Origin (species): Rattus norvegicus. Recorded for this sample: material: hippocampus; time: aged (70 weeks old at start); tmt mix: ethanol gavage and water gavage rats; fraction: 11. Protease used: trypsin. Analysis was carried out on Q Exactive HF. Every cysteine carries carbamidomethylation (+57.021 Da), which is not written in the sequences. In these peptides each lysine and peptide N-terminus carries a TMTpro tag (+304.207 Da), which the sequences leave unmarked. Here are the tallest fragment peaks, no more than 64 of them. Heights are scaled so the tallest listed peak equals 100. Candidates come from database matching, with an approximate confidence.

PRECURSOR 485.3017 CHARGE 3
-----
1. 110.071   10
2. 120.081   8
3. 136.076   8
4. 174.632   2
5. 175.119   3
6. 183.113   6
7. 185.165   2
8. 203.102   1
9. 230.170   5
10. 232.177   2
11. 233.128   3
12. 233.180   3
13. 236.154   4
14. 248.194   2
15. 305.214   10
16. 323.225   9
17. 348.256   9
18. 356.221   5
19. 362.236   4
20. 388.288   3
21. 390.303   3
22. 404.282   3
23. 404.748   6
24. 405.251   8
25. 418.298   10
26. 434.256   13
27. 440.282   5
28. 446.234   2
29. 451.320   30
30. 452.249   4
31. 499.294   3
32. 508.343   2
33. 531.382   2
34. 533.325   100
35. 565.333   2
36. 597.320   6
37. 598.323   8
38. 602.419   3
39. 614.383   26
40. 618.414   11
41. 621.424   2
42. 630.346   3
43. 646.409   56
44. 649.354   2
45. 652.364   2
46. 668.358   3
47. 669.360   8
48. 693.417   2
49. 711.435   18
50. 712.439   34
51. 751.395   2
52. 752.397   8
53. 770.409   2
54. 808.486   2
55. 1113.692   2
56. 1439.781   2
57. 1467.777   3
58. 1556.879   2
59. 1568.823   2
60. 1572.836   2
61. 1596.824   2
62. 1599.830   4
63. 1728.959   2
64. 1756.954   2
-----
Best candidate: LDLPPYK
Confidence: secure, 99%
Calculated monoisotopic mass: 1452.8837 Da; Intensity explained: 56%; Backbone bonds with an ion: 6 of 6; Neutral mass: 1452.883 Da
Explained peaks: imm Y 136.076; cleaved tag 305.214; y3++ 356.221; a1 390.303; y4++ 404.748; b1 418.298; y1 451.320; b2 533.325; y2 614.383; a3 618.414; b3 646.409; y3 711.435; y4 808.486